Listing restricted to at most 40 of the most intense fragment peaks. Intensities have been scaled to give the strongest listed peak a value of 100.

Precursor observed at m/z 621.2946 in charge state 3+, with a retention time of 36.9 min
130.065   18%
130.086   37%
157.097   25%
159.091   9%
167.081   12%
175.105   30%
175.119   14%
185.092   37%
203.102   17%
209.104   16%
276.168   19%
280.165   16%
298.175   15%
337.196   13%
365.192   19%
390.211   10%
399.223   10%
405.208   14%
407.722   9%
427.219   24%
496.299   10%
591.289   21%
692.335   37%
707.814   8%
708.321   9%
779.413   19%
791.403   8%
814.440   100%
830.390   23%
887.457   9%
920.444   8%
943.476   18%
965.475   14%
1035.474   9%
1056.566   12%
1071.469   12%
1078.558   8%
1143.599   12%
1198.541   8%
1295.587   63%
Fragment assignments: y1 at 175.12, y2 at 276.17, y3 at 405.21, y4 at 591.29, y5 at 692.34, y6 at 791.40, y7 at 920.44, y8 at 1035.47, y9 at 1198.54, y10 at 1295.59, y14^2 at 830.39, b2 at 203.10, b10 at 1071.47, y11-NH3^2 at 708.32, b2-H2O at 185.09, a2 at 175.11, int. GV at 157.10, int. AGVH at 365.19, immonium W at 159.09
Likeliest peptide: TTAGVHPYDEVTWETR [very strong]
Modified residues: none | Molecular formula: C82H120N22O28 | Calculated monoisotopic mass: 1860.8642 Da | Matched intensity: 50% | Bond coverage: 11 of 15 | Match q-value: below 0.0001 | Protein: Vitamin B12-dependent ribonucleotide reductase (nrdJ, Q0RDY5) | Protein's organism: Frankia alni | Neutral mass: 1860.862 Da | Order not fixed by the main ion series: A3-H6
Probably mixed in: PSLEPAEITAGR (2+, m/z 620.83): b3 at 298.18, b4 at 427.22, y8 at 814.44, y9 at 943.48, y10 at 1056.57, y11 at 1143.60

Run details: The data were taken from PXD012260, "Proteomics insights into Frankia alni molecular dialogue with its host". Organism of origin: Frankia alni ACN14a. Experimental condition: strain: ACN14a. Protease for the digest: trypsin. The mass spectrometer used for acquisition was Q Exactive.